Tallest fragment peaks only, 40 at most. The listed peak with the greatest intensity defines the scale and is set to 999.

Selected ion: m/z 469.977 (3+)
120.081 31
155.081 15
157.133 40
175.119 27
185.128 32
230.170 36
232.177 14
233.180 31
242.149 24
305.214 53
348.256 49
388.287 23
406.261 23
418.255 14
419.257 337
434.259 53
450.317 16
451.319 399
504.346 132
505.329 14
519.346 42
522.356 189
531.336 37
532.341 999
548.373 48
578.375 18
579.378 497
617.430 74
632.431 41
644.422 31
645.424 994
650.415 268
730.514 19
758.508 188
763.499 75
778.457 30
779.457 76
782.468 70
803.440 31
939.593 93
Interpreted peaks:
- LA-CO internal, 157.133
- LA internal, 185.128
- LAG internal, 242.149
- whole tag, 305.214
- b1+, 419.257
- y1+, 451.319
- a2+, 504.346
- y2-NH3+, 505.329
- y2+, 522.356
- b2+, 532.341
- y3+, 579.378
- a3+, 617.430
- b3+, 645.424
- y4+, 650.415
- a4+, 730.514
- b4+, 758.508
- y5+, 763.499
- b7-H2O+, 939.593
Suggested sequence: [+304.2071]-NLLLAGAK[+304.2071], probability 0.99
Chemical formula: C52[13C]14H116N12[15N]4O16
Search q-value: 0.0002
Stretches of unproven order: none

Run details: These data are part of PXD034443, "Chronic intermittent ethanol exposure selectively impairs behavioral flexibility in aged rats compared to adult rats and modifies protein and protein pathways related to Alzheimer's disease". The sample was prepared from Rattus norvegicus. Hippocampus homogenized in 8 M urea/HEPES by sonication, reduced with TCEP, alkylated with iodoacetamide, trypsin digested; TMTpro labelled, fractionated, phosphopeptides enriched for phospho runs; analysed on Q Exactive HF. Conditions of this sample: material: hippocampus; time: aged (70 weeks old at start); tmt mix: ethanol gavage and water gavage rats; fraction: 21. Digest: trypsin. Instrument for these spectra: Q Exactive HF.